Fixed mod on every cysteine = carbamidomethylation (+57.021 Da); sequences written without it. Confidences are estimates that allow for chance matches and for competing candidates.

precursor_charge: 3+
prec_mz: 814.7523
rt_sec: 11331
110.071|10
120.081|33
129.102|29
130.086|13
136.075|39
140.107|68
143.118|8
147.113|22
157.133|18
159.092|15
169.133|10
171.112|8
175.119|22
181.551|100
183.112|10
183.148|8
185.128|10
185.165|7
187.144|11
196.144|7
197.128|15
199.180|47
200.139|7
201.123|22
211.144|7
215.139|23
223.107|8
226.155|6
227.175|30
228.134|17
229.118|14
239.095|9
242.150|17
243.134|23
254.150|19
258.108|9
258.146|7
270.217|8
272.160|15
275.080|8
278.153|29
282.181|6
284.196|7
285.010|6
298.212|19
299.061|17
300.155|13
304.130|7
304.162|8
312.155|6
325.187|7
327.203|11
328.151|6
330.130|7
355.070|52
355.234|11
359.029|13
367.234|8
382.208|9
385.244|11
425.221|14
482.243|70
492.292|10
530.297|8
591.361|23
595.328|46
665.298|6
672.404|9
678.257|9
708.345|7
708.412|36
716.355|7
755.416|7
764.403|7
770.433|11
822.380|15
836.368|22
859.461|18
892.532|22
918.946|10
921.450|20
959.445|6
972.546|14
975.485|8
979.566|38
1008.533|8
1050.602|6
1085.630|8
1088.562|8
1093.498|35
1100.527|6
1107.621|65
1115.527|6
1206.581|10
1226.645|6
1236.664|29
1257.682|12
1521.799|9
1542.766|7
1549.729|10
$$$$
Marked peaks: {"147.113": "y1 +K", "278.153": "y2 +M", "425.221": "y3 +F", "482.243": "y4 +G", "595.328": "y5 +L", "708.412": "y6 +I", "892.532": "y7 +K[Propionyl]", "979.566": "y8 +S", "1050.602": "y9 +A", "1107.621": "y10 +G", "1236.664": "y11 +E", "1521.799": "y14 +GDI", "227.175": "b2 +LI", "298.212": "b3 +A", "385.244": "b4 +S", "708.345": "b6 +YC", "822.380": "b7 +N", "921.450": "b8 +V", "1093.498": "b10 +GD", "1206.581": "b11 +I", "129.102": "y1-H2O", "130.086": "y1-NH3", "367.234": "b4-H2O", "530.297": "b5-H2O", "199.180": "a2", "270.217": "a3", "143.118": "internal-LG-CO", "157.133": "internal-IA-CO", "171.112": "internal-LG", "185.128": "internal-IA", "201.123": "internal-DI-CO", "215.139": "internal-IE-CO", "229.118": "internal-DI", "243.134": "internal-IE", "254.150": "internal-SK[Propionyl]-H2O", "258.108": "internal-EGA", "272.160": "internal-SK[Propionyl]", "275.080": "internal-CN", "284.196": "internal-ILG", "300.155": "internal-IEG", "120.081": "imm. F", "136.075": "imm. Y"}
Rank 1: LIASYCNVGDIEGASK[Propionyl]ILGFMK
Assignment confidence: 0.90
Chemical formula: C109H176N26O33S2
Monoisotopic mass: 2441.2335 Da
Cleavages seen: 18 of 21
From protein: Leucine-rich PPR motif-containing protein, mitochondrial (LRPPRC, P42704)
Species: Homo sapiens
Measured neutral mass: 2441.235 Da
Order taken from the database: Y5-C6, G9-D10

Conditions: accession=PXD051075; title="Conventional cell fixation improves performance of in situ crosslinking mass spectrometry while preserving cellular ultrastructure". The study covers Escherichia coli and Homo sapiens. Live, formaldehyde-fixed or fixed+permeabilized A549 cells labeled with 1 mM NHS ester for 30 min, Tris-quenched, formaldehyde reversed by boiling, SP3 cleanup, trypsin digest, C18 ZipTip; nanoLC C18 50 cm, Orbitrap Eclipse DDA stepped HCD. Sample details: strain: A549; material: cells; treatment: 4% formaldehyde fixation; dose: 1 mM labeling reagent; time: 30 min labeling; medium: Ham's F-12K with 10% FBS. Proteolysis: trypsin. Spectra from Orbitrap Eclipse, fragmentation method HCD.